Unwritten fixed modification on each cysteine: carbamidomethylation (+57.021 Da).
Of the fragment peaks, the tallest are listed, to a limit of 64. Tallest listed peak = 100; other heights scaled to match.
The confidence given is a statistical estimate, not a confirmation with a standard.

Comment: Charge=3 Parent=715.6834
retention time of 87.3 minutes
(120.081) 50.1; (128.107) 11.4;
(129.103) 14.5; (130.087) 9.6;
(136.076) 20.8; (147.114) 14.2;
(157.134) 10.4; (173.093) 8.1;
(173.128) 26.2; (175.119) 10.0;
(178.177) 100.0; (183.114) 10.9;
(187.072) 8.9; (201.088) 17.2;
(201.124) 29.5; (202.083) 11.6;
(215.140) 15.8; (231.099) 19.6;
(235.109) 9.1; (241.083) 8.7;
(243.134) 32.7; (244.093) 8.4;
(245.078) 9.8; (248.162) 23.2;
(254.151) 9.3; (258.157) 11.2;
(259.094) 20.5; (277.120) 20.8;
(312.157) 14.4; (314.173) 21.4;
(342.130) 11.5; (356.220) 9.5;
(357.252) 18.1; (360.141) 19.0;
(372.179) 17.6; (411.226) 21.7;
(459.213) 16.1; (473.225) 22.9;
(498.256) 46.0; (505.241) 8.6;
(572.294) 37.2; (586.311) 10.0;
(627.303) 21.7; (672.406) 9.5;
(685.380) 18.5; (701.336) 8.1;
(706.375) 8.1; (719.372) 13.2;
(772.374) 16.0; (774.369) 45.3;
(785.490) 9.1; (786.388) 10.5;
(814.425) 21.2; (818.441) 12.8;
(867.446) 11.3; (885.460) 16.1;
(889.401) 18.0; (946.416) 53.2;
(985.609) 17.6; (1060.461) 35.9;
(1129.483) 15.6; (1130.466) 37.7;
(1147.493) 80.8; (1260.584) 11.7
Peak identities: 120.081 is F immonium; 129.103 is y1-H2O; 130.087 is y1-NH3; 136.076 is Y immonium; 147.114 is y1; 173.093 is int(EA-CO); 173.128 is a2; 183.114 is b2-H2O; 201.088 is int(EA); 201.124 is b2; 202.083 is int(SN); 215.140 is int(Q(+0.98)L-CO); 231.099 is int(TE); 241.083 is int(EQ(+0.98)-H2O); 243.134 is int(Q(+0.98)L); 248.162 is y2; 259.094 is int(EQ(+0.98)); 277.120 is int(FE); 312.157 is b3-H2O; 314.173 is int(IEA); 342.130 is int(TEQ(+0.98)-H2O); 356.220 is int(Q(+0.98)LI); 360.141 is int(TEQ(+0.98)); 372.179 is int(EQ(+0.98)L); 411.226 is y3; 459.213 is b4; 473.225 is int(TEQ(+0.98)L); 498.256 is y4; 572.294 is b5; 627.303 is y5; 685.380 is b6; 774.369 is y6; 814.425 is b7; 867.446 is b8-H2O; 885.460 is b8; 889.401 is y7; 946.416 is y8; 1060.461 is y9; 1129.483 is y10-H2O; 1130.466 is y10-NH3; 1147.493 is y10; 1260.584 is y11
Likeliest peptide: VTEQ(+0.98)LIEAISNGDFESYTK
ID confidence: very strong, 99%
Next best: n/a
Precursor mass error: +5.7 ppm
Matched intensity: 75%
Cleavages seen: 16 of 18
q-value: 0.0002
Observed mass: 2144.028 Da

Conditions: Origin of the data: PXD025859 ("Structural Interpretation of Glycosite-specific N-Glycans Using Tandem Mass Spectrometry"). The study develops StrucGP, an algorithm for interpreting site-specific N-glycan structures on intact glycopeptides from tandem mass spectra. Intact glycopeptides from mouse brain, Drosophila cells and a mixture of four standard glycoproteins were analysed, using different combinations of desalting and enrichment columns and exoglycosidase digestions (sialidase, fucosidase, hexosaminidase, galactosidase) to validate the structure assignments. Proteins reduced (DTT), alkylated (iodoacetamide), trypsin digested twice, desalted on C18/HLB; intact glycopeptides enriched by Oasis MAX and/or ZIC-HILIC in different orders; some treated with exoglycosidases; LC-MS/MS on Orbitrap Fusion Lumos with stepped collision energy. Sample details: organism: Mus musculus; material: brain; treatment: sialidase. Proteins were subjected to digestion with trypsin. Acquisition: HCD on Orbitrap Fusion Lumos.